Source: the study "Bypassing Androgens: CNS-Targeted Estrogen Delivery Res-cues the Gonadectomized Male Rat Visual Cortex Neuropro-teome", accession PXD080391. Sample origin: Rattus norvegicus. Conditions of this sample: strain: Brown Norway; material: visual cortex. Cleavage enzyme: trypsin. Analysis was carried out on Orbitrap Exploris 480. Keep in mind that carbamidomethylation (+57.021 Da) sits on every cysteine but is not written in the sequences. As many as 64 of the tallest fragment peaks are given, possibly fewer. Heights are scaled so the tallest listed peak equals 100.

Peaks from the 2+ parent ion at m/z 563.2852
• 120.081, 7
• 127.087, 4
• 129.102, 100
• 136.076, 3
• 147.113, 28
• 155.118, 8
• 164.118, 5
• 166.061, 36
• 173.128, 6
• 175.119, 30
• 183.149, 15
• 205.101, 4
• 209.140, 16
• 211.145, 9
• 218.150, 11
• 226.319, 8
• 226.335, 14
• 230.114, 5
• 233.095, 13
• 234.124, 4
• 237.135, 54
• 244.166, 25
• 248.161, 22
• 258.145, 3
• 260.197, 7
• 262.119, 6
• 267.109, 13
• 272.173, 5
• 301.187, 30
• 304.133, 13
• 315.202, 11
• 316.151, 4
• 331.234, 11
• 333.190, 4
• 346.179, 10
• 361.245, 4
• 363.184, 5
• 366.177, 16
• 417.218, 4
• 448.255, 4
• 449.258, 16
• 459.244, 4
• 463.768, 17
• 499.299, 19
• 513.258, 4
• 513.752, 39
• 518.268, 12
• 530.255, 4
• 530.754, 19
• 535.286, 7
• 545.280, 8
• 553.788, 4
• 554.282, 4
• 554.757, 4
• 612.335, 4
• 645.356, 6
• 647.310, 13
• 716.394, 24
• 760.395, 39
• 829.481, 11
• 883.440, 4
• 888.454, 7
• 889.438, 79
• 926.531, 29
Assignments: y1 +R at 175.119; y3 +QN at 417.218; y4 +T at 518.268; y5 +E at 647.310; y6 +L at 760.395; y7 +Q(+0.98) at 889.438; y8^2+ +H at 513.752; b2 +VH at 237.135; b3 +Q(+0.98) at 366.177; a2 at 209.140; precursor-18^2+ at 554.282
Assignment: VHQ(+0.98)LETQNR [very high]
Calculated monoisotopic mass: 1124.5574 Da
Error: -1.4 ppm
Explained intensity: 32%
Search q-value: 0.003
Protein: Alpha-internexin (Ina, P23565)
Location: 112-120
Residues the ladder does not order: Q7-N8